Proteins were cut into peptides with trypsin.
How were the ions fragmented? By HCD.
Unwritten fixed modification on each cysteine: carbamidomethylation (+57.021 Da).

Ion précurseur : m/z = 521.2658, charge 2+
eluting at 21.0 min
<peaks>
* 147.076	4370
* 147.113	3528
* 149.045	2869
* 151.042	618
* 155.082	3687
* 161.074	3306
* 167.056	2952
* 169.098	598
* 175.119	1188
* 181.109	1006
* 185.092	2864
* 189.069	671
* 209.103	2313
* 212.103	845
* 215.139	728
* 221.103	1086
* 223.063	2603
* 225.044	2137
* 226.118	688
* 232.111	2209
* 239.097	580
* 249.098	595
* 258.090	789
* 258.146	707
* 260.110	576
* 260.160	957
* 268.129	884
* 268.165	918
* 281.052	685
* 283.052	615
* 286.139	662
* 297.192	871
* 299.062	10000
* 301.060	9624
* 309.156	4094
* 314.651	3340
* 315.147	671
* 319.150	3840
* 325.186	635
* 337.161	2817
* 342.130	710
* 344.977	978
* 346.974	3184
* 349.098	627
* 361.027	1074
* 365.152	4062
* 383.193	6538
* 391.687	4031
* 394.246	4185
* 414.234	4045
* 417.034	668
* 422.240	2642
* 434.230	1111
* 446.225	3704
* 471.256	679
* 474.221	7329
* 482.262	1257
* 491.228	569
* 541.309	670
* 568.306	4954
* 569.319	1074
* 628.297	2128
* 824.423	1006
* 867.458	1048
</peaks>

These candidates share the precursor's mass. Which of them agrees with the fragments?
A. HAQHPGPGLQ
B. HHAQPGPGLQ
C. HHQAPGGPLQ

Answer: A

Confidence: near certain
Fragment ions: 474.221 = b4, 568.306 = y6, 147.076 = y1, 309.156 = internal PGPG, 414.234 = y4, 391.687 = b8++, 319.150 = b3-H2O, 446.225 = a4, 314.651 = b6++, 337.161 = b3, 422.240 = internal PGPGL, 209.103 = b2, 628.297 = b6, 181.109 = a2, 260.160 = y2, 268.165 = internal PGL, 212.103 = internal GPG, 471.256 = y5, 286.139 = b5++, 325.186 = internal GPGL